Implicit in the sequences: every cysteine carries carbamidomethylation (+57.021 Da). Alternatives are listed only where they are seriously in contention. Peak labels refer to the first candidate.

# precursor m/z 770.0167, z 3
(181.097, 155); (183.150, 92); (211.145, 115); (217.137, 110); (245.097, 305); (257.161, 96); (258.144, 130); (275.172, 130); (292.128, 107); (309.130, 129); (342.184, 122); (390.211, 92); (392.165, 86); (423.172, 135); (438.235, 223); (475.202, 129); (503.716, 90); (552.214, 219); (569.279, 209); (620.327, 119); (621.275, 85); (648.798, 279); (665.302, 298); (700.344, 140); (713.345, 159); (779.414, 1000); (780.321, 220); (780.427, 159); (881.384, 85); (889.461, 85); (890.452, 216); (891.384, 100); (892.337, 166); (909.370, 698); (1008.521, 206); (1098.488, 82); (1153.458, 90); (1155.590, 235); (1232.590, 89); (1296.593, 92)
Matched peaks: 275.172 = y2 | 438.235 = y3 | 569.279 = y4 | 779.414 = y6 | 390.211 = y6++ | 1008.521 = y8 | 1155.590 = y9 | 700.344 = y11++ | 309.130 = b3 | 423.172 = b4 | 552.214 = b5 | 665.302 = b6 | 780.321 = b7 | 909.370 = b8 | 503.716 = b9++ | 1153.458 = b10 | 257.161 = y2-H2O | 258.144 = y2-NH3 | 890.452 = y7-NH3 | 892.337 = b8-NH3 | 183.150 = int PL-CO | 211.145 = int PL | 245.097 = int PM[Oxidation] | 292.128 = int YQ | 342.184 = int PLM | 392.165 = int PM[Oxidation]F | 621.275 = int PM[Oxidation]FTQ
Possible identities:
- NGHNEIDEPM[Oxidation]FTQPLMYQK: high
Elemental formula: C100H150N26O33S2
Error: -0.8 ppm
Explained intensity: 77%
Bonds covered: 13 of 18
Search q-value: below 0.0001
Protein's organism: Drosophila melanogaster
Measured neutral mass: 2307.028 Da
Residues whose order the peaks leave open: N1-H3, T12-Q13, P14-L15, Q18-K19

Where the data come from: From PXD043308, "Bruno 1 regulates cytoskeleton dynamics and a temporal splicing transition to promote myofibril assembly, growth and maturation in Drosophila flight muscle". Organism of origin: Drosophila melanogaster. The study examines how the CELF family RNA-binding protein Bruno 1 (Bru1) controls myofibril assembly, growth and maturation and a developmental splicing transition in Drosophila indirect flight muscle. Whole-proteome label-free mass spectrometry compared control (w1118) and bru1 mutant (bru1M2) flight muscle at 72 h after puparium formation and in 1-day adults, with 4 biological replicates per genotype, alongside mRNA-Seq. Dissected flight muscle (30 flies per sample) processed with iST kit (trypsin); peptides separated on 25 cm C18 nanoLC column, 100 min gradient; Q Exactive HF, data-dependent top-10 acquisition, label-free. Experimental condition: material: flight muscle. Peptides were produced with trypsin as the protease. Fragmentation was carried out by HCD, with Q Exactive HF as the instrument.